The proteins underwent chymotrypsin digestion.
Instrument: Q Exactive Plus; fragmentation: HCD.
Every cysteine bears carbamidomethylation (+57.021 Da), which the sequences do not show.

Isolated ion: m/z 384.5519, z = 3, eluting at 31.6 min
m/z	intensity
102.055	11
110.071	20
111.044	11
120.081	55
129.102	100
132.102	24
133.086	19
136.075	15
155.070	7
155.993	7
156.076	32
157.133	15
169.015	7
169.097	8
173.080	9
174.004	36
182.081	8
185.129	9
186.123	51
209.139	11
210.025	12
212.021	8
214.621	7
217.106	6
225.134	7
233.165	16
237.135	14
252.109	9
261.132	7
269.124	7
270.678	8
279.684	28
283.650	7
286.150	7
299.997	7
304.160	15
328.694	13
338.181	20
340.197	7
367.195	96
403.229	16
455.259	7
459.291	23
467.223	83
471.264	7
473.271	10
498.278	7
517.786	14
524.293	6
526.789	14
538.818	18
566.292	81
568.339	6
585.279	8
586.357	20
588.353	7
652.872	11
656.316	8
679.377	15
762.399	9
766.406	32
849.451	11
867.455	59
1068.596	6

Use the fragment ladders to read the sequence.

The precursor is at m/z 384.5519, its charge is 3+, and its neutral mass is 1150.634 Da.

y ions, from the C-terminus, starting at water plus a proton (19.018):
y1 182.081: +163.063 = Y
y2 338.181: +156.100 = R
y3 467.223: +129.042 = E
y4 566.292: +99.069 = V
y5 679.377: +113.085 = L/I
y6 766.406: +87.029 = S
y7 867.455: +101.049 = T
Subtracting the last y ion from MH+: 284.19 = a gap consistent with K + R

b series read N-terminus first; origin at a proton (1.007):
b(n) 473.271: +472.264 = a stretch of undetermined residues
b(n) 586.357: +113.086 = L/I

The steps fix [gap 284.19]TSLVERY, where a mass stands for residues that they leave open. L is written for L/I.

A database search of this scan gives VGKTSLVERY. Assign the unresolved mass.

- VGK: calculated 284.185, observed 284.19
The peptide's calculated mass is 1150.635 Da.

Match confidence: high
Identified fragments: a2+ = 129.102, y3+ = 467.223, y4+ = 566.292, y7+ = 867.455, int(GK) = 186.123, y6+ = 766.406, b6+ = 586.357, y2+ = 338.181, y5+ = 679.377, Y immonium = 136.075, y9++ = 526.789, y9-H2O++ = 517.786, y7-H2O+ = 849.451, E immonium = 102.055, b5+ = 473.271, y1+ = 182.081, b5-H2O+ = 455.259, y8++ = 498.278, int(ER) = 286.150, y4++ = 283.650, b6-H2O+ = 568.339